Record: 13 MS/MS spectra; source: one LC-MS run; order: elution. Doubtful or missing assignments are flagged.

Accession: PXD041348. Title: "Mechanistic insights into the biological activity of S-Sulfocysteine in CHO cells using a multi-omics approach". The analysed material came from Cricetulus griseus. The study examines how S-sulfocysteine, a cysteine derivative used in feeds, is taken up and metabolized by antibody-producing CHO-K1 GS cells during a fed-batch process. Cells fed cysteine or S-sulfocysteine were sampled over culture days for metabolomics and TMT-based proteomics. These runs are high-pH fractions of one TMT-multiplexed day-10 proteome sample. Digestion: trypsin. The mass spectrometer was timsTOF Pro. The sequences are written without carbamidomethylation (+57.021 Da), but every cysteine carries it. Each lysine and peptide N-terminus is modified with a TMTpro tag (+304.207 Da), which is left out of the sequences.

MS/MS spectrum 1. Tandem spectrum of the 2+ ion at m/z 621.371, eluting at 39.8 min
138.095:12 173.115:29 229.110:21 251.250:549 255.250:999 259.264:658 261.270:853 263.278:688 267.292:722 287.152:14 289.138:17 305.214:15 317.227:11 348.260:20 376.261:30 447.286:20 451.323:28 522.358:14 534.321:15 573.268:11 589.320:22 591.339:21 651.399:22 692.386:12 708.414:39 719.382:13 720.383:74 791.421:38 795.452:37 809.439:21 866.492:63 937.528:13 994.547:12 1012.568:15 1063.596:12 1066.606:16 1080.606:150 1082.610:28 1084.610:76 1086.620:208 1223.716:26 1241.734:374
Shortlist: {"AASGEAK": "probable, 90%"}
Explained intensity: 13% | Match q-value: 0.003 | Neutral mass: 1240.727 Da | Residues whose order the peaks leave open: none
Peak labels:
138.095 12 unassigned
173.115 29 unassigned
229.110 21 unassigned
251.250 549 unassigned
255.250 999 unassigned
259.264 658 unassigned
261.270 853 unassigned
263.278 688 unassigned
267.292 722 unassigned
287.152 14 unassigned
289.138 17 unassigned
305.214 15 cleaved tag
317.227 11 unassigned
348.260 20 a1
376.261 30 unassigned
447.286 20 b2
451.323 28 y1
522.358 14 y2
534.321 15 b3
573.268 11 unassigned
589.320 22 unassigned
591.339 21 b4
651.399 22 y3
692.386 12 a5
708.414 39 y4
719.382 13 unassigned
720.383 74 b5
791.421 38 b6
795.452 37 y5
809.439 21 unassigned
866.492 63 y6
937.528 13 unassigned
994.547 12 unassigned
1012.568 15 unassigned
1063.596 12 unassigned
1066.606 16 unassigned
1080.606 150 unassigned
1082.610 28 unassigned
1084.610 76 unassigned
1086.620 208 unassigned
1223.716 26 unassigned
1241.734 374 prec

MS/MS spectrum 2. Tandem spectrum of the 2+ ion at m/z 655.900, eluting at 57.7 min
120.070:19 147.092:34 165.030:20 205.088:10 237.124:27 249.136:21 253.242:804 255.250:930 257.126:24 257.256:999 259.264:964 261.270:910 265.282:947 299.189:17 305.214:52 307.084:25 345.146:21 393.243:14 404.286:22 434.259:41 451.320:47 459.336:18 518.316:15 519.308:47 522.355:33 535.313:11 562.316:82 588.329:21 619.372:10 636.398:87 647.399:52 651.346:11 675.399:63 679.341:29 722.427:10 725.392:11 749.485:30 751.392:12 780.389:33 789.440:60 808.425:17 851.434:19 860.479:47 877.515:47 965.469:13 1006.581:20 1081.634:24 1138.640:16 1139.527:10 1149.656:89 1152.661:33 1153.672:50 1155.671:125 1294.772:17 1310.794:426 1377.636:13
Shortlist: {"EQLGGAK": "uncertain, 50%"}
Neutral mass: 1309.785 Da
Peak labels:
120.070 19 unassigned
147.092 34 unassigned
165.030 20 unassigned
205.088 10 unassigned
237.124 27 unassigned
249.136 21 unassigned
253.242 804 unassigned
255.250 930 unassigned
257.126 24 unassigned
257.256 999 unassigned
259.264 964 unassigned
261.270 910 unassigned
265.282 947 unassigned
299.189 17 unassigned
305.214 52 cleaved tag
307.084 25 unassigned
345.146 21 unassigned
393.243 14 unassigned
404.286 22 unassigned
434.259 41 b1
451.320 47 y1
459.336 18 unassigned
518.316 15 unassigned
519.308 47 unassigned
522.355 33 y2
535.313 11 unassigned
562.316 82 b2
588.329 21 unassigned
619.372 10 y4-NH3
636.398 87 y4
647.399 52 unassigned
651.346 11 unassigned
675.399 63 b3
679.341 29 unassigned
722.427 10 unassigned
725.392 11 unassigned
749.485 30 y5
751.392 12 unassigned
780.389 33 unassigned
789.440 60 b5
808.425 17 unassigned
851.434 19 unassigned
860.479 47 b6
877.515 47 unassigned
965.469 13 unassigned
1006.581 20 unassigned
1081.634 24 unassigned
1138.640 16 unassigned
1139.527 10 unassigned
1149.656 89 unassigned
1152.661 33 unassigned
1153.672 50 unassigned
1155.671 125 unassigned
1294.772 17 unassigned
1310.794 426 prec
1377.636 13 unassigned

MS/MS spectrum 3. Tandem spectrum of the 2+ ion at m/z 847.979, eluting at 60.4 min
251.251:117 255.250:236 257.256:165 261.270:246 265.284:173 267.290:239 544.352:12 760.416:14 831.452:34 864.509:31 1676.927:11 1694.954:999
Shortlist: {"PAASEAPSSAAK": "probable, 90%"}
Explained intensity: 48% | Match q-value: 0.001 | From protein: Brain abundant, membrane attached signal protein 1 (LOC113833947, A0A8C2LTY0) | Residues: 185-196 | Protein's organism: Cricetulus griseus | Neutral mass: 1693.943 Da | Residues whose order the peaks leave open: P1-A3, S4-E5, P7-K12
Peak labels:
251.251 117 unassigned
255.250 236 unassigned
257.256 165 unassigned
261.270 246 unassigned
265.284 173 unassigned
267.290 239 unassigned
544.352 12 b3
760.416 14 b5
831.452 34 b6
864.509 31 y6
1676.927 11 unassigned
1694.954 999 prec

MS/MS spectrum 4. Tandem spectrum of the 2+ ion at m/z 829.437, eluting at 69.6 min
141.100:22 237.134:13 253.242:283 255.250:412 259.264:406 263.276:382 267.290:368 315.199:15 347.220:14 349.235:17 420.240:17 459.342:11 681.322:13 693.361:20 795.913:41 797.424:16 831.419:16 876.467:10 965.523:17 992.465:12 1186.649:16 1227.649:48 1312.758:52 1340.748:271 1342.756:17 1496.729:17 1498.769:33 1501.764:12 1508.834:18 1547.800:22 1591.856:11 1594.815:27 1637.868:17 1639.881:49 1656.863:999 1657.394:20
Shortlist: {"DLCPSDTNK": "outside chance, 30%"}
Neutral mass: 1656.859 Da
Peak labels:
141.100 22 unassigned
237.134 13 unassigned
253.242 283 unassigned
255.250 412 unassigned
259.264 406 unassigned
263.276 382 unassigned
267.290 368 unassigned
315.199 15 unassigned
347.220 14 unassigned
349.235 17 unassigned
420.240 17 b1
459.342 11 unassigned
681.322 13 unassigned
693.361 20 b3
795.913 41 unassigned
797.424 16 unassigned
831.419 16 unassigned
876.467 10 unassigned
965.523 17 y6
992.465 12 b6
1186.649 16 unassigned
1227.649 48 unassigned
1312.758 52 unassigned
1340.748 271 unassigned
1342.756 17 unassigned
1496.729 17 unassigned
1498.769 33 unassigned
1501.764 12 unassigned
1508.834 18 unassigned
1547.800 22 unassigned
1591.856 11 unassigned
1594.815 27 unassigned
1637.868 17 unassigned
1639.881 49 unassigned
1656.863 999 unassigned
1657.394 20 unassigned

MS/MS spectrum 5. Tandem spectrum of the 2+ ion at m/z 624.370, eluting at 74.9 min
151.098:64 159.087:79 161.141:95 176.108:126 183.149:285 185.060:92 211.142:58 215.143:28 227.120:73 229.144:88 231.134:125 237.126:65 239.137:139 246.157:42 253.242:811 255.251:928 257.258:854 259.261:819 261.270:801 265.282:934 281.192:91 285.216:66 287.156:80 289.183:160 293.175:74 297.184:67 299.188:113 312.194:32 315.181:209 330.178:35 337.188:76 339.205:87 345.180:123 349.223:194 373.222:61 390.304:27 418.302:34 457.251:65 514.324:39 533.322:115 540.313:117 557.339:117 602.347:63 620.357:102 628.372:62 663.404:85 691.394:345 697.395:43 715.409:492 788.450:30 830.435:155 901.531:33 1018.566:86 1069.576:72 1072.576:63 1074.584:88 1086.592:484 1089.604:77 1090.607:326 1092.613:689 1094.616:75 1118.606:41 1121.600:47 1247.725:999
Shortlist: {"IDSAPITAR": "probable, 90%"}
Explained intensity: 22% | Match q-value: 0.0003 | Neutral mass: 1246.725 Da | Residues whose order the peaks leave open: A8-R9
Peak labels:
151.098 64 unassigned
159.087 79 unassigned
161.141 95 unassigned
176.108 126 unassigned
183.149 285 unassigned
185.060 92 unassigned
211.142 58 unassigned
215.143 28 unassigned
227.120 73 unassigned
229.144 88 unassigned
231.134 125 unassigned
237.126 65 unassigned
239.137 139 unassigned
246.157 42 y2
253.242 811 unassigned
255.251 928 unassigned
257.258 854 unassigned
259.261 819 unassigned
261.270 801 unassigned
265.282 934 unassigned
281.192 91 unassigned
285.216 66 unassigned
287.156 80 unassigned
289.183 160 unassigned
293.175 74 unassigned
297.184 67 unassigned
299.188 113 unassigned
312.194 32 unassigned
315.181 209 unassigned
330.178 35 y3-NH3
337.188 76 unassigned
339.205 87 unassigned
345.180 123 unassigned
349.223 194 unassigned
373.222 61 unassigned
390.304 27 a1
418.302 34 b1
457.251 65 unassigned
514.324 39 unassigned
533.322 115 b2
540.313 117 y5-NH3
557.339 117 y5
602.347 63 b3-H2O
620.357 102 b3
628.372 62 y6
663.404 85 a4
691.394 345 b4
697.395 43 y7-H2O
715.409 492 y7
788.450 30 b5
830.435 155 y8
901.531 33 b6
1018.566 86 unassigned
1069.576 72 unassigned
1072.576 63 unassigned
1074.584 88 unassigned
1086.592 484 unassigned
1089.604 77 unassigned
1090.607 326 unassigned
1092.613 689 unassigned
1094.616 75 unassigned
1118.606 41 unassigned
1121.600 47 unassigned
1247.725 999 prec

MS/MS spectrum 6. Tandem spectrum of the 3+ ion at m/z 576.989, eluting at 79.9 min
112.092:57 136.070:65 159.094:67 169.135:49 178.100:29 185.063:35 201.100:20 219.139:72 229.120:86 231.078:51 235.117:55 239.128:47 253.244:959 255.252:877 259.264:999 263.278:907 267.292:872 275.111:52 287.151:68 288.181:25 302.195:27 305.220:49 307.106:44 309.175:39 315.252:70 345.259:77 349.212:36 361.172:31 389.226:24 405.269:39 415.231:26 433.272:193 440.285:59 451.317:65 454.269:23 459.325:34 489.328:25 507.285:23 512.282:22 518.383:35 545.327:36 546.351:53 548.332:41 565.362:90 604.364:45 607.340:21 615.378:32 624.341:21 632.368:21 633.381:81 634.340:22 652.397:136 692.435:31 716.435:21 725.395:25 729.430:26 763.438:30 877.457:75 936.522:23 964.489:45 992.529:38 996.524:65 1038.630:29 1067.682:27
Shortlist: {"QISEDSLSNK": "probable, 90%"}
Explained intensity: 11% | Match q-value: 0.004 | From protein: Monofunctional C1-tetrahydrofolate synthase, mitochondrial (Mthfd1l, G3GU10) | Residues: 156-165 | Protein's organism: Cricetulus griseus | Neutral mass: 1727.945 Da | Residues whose order the peaks leave open: E4-D5
Peak labels:
112.092 57 unassigned
136.070 65 unassigned
159.094 67 unassigned
169.135 49 unassigned
178.100 29 unassigned
185.063 35 unassigned
201.100 20 unassigned
219.139 72 unassigned
229.120 86 unassigned
231.078 51 unassigned
235.117 55 unassigned
239.128 47 unassigned
253.244 959 unassigned
255.252 877 unassigned
259.264 999 unassigned
263.278 907 unassigned
267.292 872 unassigned
275.111 52 unassigned
287.151 68 unassigned
288.181 25 unassigned
302.195 27 unassigned
305.220 49 unassigned
307.106 44 unassigned
309.175 39 unassigned
315.252 70 unassigned
345.259 77 unassigned
349.212 36 unassigned
361.172 31 unassigned
389.226 24 unassigned
405.269 39 unassigned
415.231 26 unassigned
433.272 193 b1
440.285 59 unassigned
451.317 65 y1
454.269 23 unassigned
459.325 34 unassigned
489.328 25 unassigned
507.285 23 unassigned
512.282 22 unassigned
518.383 35 unassigned
545.327 36 unassigned
546.351 53 b2
548.332 41 y2-NH3
565.362 90 y2
604.364 45 unassigned
607.340 21 unassigned
615.378 32 b3-H2O
624.341 21 unassigned
632.368 21 unassigned
633.381 81 b3
634.340 22 unassigned
652.397 136 y3
692.435 31 unassigned
716.435 21 unassigned
725.395 25 unassigned
729.430 26 unassigned
763.438 30 unassigned
877.457 75 b5
936.522 23 unassigned
964.489 45 b6
992.529 38 unassigned
996.524 65 unassigned
1038.630 29 unassigned
1067.682 27 unassigned

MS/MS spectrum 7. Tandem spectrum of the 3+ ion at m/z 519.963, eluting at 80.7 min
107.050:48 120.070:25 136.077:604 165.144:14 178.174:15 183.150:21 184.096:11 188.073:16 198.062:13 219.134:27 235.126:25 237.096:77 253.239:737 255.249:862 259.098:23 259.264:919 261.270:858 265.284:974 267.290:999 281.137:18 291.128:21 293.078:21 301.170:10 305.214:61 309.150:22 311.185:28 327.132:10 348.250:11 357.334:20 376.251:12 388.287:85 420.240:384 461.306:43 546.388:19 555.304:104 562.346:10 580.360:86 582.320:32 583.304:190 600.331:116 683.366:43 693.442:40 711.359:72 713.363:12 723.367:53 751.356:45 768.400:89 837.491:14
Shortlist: {"DYQGPLKE": "favoured, 80%"}
Neutral mass: 1556.867 Da
Peak labels:
107.050 48 unassigned
120.070 25 unassigned
136.077 604 immonium Y
165.144 14 unassigned
178.174 15 unassigned
183.150 21 unassigned
184.096 11 unassigned
188.073 16 unassigned
198.062 13 unassigned
219.134 27 unassigned
235.126 25 unassigned
237.096 77 unassigned
253.239 737 unassigned
255.249 862 unassigned
259.098 23 unassigned
259.264 919 unassigned
261.270 858 unassigned
265.284 974 unassigned
267.290 999 unassigned
281.137 18 unassigned
291.128 21 unassigned
293.078 21 unassigned
301.170 10 unassigned
305.214 61 cleaved tag
309.150 22 unassigned
311.185 28 unassigned
327.132 10 unassigned
348.250 11 unassigned
357.334 20 unassigned
376.251 12 unassigned
388.287 85 unassigned
420.240 384 b1
461.306 43 unassigned
546.388 19 unassigned
555.304 104 a2
562.346 10 y2-H2O
580.360 86 y2
582.320 32 unassigned
583.304 190 b2
600.331 116 unassigned
683.366 43 a3
693.442 40 y3
711.359 72 b3
713.363 12 unassigned
723.367 53 unassigned
751.356 45 b4-NH3
768.400 89 unassigned
837.491 14 unassigned

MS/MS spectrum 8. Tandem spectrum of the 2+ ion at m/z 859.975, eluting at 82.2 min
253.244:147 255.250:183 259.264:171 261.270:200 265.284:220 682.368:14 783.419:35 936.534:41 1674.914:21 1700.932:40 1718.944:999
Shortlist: {"TEFTPTATDK": "uncertain, 60%"}
Neutral mass: 1717.935 Da
Peak labels:
253.244 147 unassigned
255.250 183 unassigned
259.264 171 unassigned
261.270 200 unassigned
265.284 220 unassigned
682.368 14 b3
783.419 35 b4
936.534 41 y6
1674.914 21 unassigned
1700.932 40 unassigned
1718.944 999 prec

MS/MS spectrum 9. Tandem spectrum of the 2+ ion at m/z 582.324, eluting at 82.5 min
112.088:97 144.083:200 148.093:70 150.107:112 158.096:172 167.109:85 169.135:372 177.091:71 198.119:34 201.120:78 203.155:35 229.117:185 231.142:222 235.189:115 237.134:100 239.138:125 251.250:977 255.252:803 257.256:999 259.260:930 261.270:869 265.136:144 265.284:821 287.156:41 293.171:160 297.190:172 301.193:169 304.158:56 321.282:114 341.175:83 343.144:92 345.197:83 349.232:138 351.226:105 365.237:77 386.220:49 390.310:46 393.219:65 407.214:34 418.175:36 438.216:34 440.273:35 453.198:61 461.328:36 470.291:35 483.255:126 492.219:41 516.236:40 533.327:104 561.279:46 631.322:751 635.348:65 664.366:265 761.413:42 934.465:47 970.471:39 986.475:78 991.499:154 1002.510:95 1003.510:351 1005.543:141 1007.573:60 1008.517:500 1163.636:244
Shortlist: no confident match
Neutral mass: 1162.633 Da

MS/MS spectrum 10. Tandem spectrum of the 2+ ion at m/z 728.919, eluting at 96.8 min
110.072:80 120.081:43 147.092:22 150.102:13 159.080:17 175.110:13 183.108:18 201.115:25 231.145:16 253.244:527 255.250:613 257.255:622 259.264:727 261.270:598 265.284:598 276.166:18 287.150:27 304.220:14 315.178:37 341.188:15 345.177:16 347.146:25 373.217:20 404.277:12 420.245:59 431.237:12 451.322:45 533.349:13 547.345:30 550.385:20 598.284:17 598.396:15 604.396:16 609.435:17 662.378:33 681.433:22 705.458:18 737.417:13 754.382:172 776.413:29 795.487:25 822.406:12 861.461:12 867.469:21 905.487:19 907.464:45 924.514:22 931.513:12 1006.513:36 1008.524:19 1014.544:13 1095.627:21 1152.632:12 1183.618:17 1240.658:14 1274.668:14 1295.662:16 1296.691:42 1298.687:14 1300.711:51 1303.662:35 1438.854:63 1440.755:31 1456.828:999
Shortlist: {"DIENMVK": "favoured, 75%"}
Neutral mass: 1455.823 Da
Peak labels:
110.072 80 unassigned
120.081 43 unassigned
147.092 22 unassigned
150.102 13 unassigned
159.080 17 unassigned
175.110 13 unassigned
183.108 18 unassigned
201.115 25 unassigned
231.145 16 unassigned
253.244 527 unassigned
255.250 613 unassigned
257.255 622 unassigned
259.264 727 unassigned
261.270 598 unassigned
265.284 598 unassigned
276.166 18 unassigned
287.150 27 unassigned
304.220 14 unassigned
315.178 37 unassigned
341.188 15 unassigned
345.177 16 unassigned
347.146 25 unassigned
373.217 20 unassigned
404.277 12 unassigned
420.245 59 b1
431.237 12 unassigned
451.322 45 y1
533.349 13 unassigned
547.345 30 unassigned
550.385 20 y2
598.284 17 unassigned
598.396 15 unassigned
604.396 16 unassigned
609.435 17 unassigned
662.378 33 b3
681.433 22 y3
705.458 18 unassigned
737.417 13 unassigned
754.382 172 unassigned
776.413 29 b4
795.487 25 y4
822.406 12 unassigned
861.461 12 unassigned
867.469 21 unassigned
905.487 19 unassigned
907.464 45 b5
924.514 22 y5
931.513 12 unassigned
1006.513 36 b6
1008.524 19 unassigned
1014.544 13 unassigned
1095.627 21 unassigned
1152.632 12 unassigned
1183.618 17 unassigned
1240.658 14 unassigned
1274.668 14 unassigned
1295.662 16 unassigned
1296.691 42 unassigned
1298.687 14 unassigned
1300.711 51 unassigned
1303.662 35 unassigned
1438.854 63 unassigned
1440.755 31 unassigned
1456.828 999 unassigned

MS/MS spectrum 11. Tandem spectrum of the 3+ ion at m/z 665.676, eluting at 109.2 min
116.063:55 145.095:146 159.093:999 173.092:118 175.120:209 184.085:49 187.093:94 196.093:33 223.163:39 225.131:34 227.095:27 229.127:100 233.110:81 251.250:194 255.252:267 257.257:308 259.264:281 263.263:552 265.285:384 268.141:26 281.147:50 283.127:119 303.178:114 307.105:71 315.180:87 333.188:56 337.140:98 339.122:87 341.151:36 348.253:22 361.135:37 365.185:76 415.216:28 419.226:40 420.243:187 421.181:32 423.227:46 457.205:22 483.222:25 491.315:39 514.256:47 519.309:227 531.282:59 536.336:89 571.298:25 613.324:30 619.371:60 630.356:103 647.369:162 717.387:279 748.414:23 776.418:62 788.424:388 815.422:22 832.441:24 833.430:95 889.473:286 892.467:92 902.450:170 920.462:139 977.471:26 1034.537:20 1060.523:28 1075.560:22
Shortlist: {"DVQEGSWTASVLDQR": "secure, 99%"}
Explained intensity: 51% | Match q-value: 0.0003 | From protein: Protein-glutamine gamma-glutamyltransferase 2 (Tgm2, G3GXZ0) | Residues: 82-96 | Protein's organism: Cricetulus griseus | Neutral mass: 1994.006 Da | Residues whose order the peaks leave open: L12-D13
Peak labels:
116.063 55 unassigned
145.095 146 unassigned
159.093 999 immonium W
173.092 118 internal TA
175.120 209 y1
184.085 49 unassigned
187.093 94 unassigned
196.093 33 unassigned
223.163 39 unassigned
225.131 34 unassigned
227.095 27 unassigned
229.127 100 unassigned
233.110 81 unassigned
251.250 194 unassigned
255.252 267 unassigned
257.257 308 unassigned
259.264 281 unassigned
263.263 552 unassigned
265.285 384 unassigned
268.141 26 unassigned
281.147 50 unassigned
283.127 119 unassigned
303.178 114 y2
307.105 71 unassigned
315.180 87 unassigned
333.188 56 unassigned
337.140 98 unassigned
339.122 87 unassigned
341.151 36 unassigned
348.253 22 unassigned
361.135 37 unassigned
365.185 76 unassigned
415.216 28 internal SVLD
419.226 40 unassigned
420.243 187 b1
421.181 32 unassigned
423.227 46 unassigned
457.205 22 unassigned
483.222 25 unassigned
491.315 39 a2
514.256 47 y4-NH3
519.309 227 b2
531.282 59 y4
536.336 89 unassigned
571.298 25 unassigned
613.324 30 y5-NH3
619.371 60 a3
630.356 103 y5
647.369 162 b3
717.387 279 y6
748.414 23 a4
776.418 62 b4
788.424 388 y7
815.422 22 b5-H2O
832.441 24 unassigned
833.430 95 b5
889.473 286 y8
892.467 92 a6
902.450 170 b6-H2O
920.462 139 b6
977.471 26 unassigned
1034.537 20 unassigned
1060.523 28 unassigned
1075.560 22 y9

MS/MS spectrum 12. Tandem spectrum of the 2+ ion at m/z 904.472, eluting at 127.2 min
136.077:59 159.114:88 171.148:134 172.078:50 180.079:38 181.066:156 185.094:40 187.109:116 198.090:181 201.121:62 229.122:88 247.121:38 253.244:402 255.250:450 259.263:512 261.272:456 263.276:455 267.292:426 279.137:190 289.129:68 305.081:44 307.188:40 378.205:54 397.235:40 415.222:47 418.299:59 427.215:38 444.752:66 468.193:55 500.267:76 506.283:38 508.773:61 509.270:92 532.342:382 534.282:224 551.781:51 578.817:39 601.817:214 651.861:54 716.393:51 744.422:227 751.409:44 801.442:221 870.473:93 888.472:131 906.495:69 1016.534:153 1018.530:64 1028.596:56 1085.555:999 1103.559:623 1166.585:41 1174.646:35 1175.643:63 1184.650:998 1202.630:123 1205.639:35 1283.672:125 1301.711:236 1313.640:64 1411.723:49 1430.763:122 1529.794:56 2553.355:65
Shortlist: {"INPDGSQSVVEVPY": "secure, 99%"}
Explained intensity: 38% | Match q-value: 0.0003 | Neutral mass: 1806.929 Da | Residues whose order the peaks leave open: P3-D4, P13-Y14
Peak labels:
136.077 59 immonium Y
159.114 88 unassigned
171.148 134 unassigned
172.078 50 unassigned
180.079 38 unassigned
181.066 156 unassigned
185.094 40 unassigned
187.109 116 unassigned
198.090 181 unassigned
201.121 62 unassigned
229.122 88 unassigned
247.121 38 unassigned
253.244 402 unassigned
255.250 450 unassigned
259.263 512 unassigned
261.272 456 unassigned
263.276 455 unassigned
267.292 426 unassigned
279.137 190 y2
289.129 68 unassigned
305.081 44 unassigned
307.188 40 unassigned
378.205 54 y3
397.235 40 unassigned
415.222 47 internal SVVE
418.299 59 b1
427.215 38 unassigned
444.752 66 unassigned
468.193 55 unassigned
500.267 76 unassigned
506.283 38 unassigned
508.773 61 unassigned
509.270 92 unassigned
532.342 382 b2
534.282 224 unassigned
551.781 51 unassigned
578.817 39 unassigned
601.817 214 unassigned
651.861 54 unassigned
716.393 51 unassigned
744.422 227 b4
751.409 44 unassigned
801.442 221 b5
870.473 93 b6-H2O
888.472 131 b6
906.495 69 unassigned
1016.534 153 b7
1018.530 64 unassigned
1028.596 56 unassigned
1085.555 999 b8-H2O
1103.559 623 b8
1166.585 41 unassigned
1174.646 35 a9
1175.643 63 unassigned
1184.650 998 unassigned
1202.630 123 b9
1205.639 35 unassigned
1283.672 125 b10-H2O
1301.711 236 b10
1313.640 64 unassigned
1411.723 49 unassigned
1430.763 122 b11
1529.794 56 b12
2553.355 65 unassigned

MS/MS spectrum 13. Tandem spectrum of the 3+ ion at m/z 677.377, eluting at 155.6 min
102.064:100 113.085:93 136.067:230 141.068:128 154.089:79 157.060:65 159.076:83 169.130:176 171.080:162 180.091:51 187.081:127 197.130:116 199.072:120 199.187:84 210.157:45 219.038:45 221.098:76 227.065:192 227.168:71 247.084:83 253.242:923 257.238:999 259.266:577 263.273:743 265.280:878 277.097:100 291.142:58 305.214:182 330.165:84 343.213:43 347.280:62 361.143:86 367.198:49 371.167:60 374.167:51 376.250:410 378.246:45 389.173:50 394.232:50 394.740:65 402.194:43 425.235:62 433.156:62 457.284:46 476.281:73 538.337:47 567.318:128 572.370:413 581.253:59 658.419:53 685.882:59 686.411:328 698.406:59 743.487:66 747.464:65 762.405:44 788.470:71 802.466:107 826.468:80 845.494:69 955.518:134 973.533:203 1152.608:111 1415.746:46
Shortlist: {"APVNTGELTDLLIQQN": "favoured, 70%"}
Neutral mass: 2029.109 Da
Peak labels:
102.064 100 unassigned
113.085 93 unassigned
136.067 230 unassigned
141.068 128 unassigned
154.089 79 unassigned
157.060 65 unassigned
159.076 83 unassigned
169.130 176 unassigned
171.080 162 unassigned
180.091 51 unassigned
187.081 127 unassigned
197.130 116 unassigned
199.072 120 unassigned
199.187 84 unassigned
210.157 45 unassigned
219.038 45 unassigned
221.098 76 unassigned
227.065 192 unassigned
227.168 71 unassigned
247.084 83 unassigned
253.242 923 unassigned
257.238 999 unassigned
259.266 577 unassigned
263.273 743 unassigned
265.280 878 unassigned
277.097 100 unassigned
291.142 58 unassigned
305.214 182 cleaved tag
330.165 84 unassigned
343.213 43 unassigned
347.280 62 unassigned
361.143 86 unassigned
367.198 49 unassigned
371.167 60 y3-H2O
374.167 51 unassigned
376.250 410 b1
378.246 45 unassigned
389.173 50 y3
394.232 50 unassigned
394.740 65 unassigned
402.194 43 unassigned
425.235 62 unassigned
433.156 62 unassigned
457.284 46 unassigned
476.281 73 unassigned
538.337 47 unassigned
567.318 128 unassigned
572.370 413 b3
581.253 59 unassigned
658.419 53 a4
685.882 59 unassigned
686.411 328 b4
698.406 59 unassigned
743.487 66 unassigned
747.464 65 unassigned
762.405 44 unassigned
788.470 71 unassigned
802.466 107 unassigned
826.468 80 b6-H2O
845.494 69 unassigned
955.518 134 b7-H2O
973.533 203 b7
1152.608 111 unassigned
1415.746 46 b11